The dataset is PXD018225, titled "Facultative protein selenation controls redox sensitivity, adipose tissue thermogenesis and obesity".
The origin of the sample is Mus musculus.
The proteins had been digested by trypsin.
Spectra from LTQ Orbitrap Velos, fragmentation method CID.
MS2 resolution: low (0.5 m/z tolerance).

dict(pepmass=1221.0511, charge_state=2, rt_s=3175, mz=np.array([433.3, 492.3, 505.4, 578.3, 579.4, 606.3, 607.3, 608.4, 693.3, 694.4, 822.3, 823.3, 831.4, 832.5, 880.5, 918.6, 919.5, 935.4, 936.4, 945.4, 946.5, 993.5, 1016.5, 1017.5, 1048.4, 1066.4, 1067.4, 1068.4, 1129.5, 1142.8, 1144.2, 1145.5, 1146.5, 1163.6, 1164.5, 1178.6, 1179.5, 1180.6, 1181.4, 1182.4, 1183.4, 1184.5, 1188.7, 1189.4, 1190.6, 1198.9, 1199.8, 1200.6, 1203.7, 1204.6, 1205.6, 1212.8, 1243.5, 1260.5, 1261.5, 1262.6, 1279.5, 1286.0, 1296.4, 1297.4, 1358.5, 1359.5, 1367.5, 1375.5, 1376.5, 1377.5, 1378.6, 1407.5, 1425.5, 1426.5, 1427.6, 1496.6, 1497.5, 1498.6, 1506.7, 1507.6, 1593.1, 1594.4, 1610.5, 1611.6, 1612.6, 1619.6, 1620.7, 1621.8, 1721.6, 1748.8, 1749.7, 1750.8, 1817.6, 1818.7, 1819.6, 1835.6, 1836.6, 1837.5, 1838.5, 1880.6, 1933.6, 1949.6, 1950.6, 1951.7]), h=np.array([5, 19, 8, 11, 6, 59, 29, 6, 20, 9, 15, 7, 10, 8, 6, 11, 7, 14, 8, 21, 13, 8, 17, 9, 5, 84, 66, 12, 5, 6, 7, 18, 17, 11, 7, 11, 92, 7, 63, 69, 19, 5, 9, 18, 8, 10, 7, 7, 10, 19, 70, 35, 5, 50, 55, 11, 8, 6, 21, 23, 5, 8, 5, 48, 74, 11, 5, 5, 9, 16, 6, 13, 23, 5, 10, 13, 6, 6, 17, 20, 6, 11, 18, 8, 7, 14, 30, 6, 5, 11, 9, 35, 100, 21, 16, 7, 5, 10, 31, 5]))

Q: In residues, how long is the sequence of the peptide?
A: 18 residues long.

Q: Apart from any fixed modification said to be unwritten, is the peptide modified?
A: Yes, it has a TMT 6/10/11-plex tag on the N-terminus.

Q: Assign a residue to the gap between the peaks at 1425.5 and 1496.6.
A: Subtraction gives 71.1, which matches the residue mass of alanine (A) (71.0).

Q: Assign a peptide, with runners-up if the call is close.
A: (+229.16)-VYNPQNAEDDMIEMEEER, 99%

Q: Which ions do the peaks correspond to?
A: [(433.3, "y3"), (693.3, "y5"), (822.3, "y6"), (935.4, "y7"), (1066.4, "y8"), (1181.4, "y9"), (1296.4, "y10"), (1425.5, "y11"), (1496.6, "y12"), (1610.5, "y13"), (1835.6, "y15"), (1949.6, "y16"), (492.3, "b2"), (606.3, "b3"), (831.4, "b5"), (945.4, "b6"), (1016.5, "b7"), (1145.5, "b8"), (1260.5, "b9"), (1375.5, "b10"), (1506.7, "b11"), (1619.6, "b12"), (1748.8, "b13"), (1048.4, "y8-18"), (1279.5, "y10-17"), (1407.5, "y11-18"), (1721.6, "y14-17"), (1817.6, "y15-18"), (1818.7, "y15-17"), (1243.5, "b9-17"), (1358.5, "b10-17"), (578.3, "a3"), (1212.8, "parent-17^2"), (607.3, "b3 13C"), (694.4, "y5 13C"), (823.3, "y6 13C"), (936.4, "y7 13C"), (946.5, "b6 13C"), (1017.5, "b7 13C"), (1067.4, "y8 13C"), (1611.6, "y13 13C"), (1819.6, "y15-17 13C")]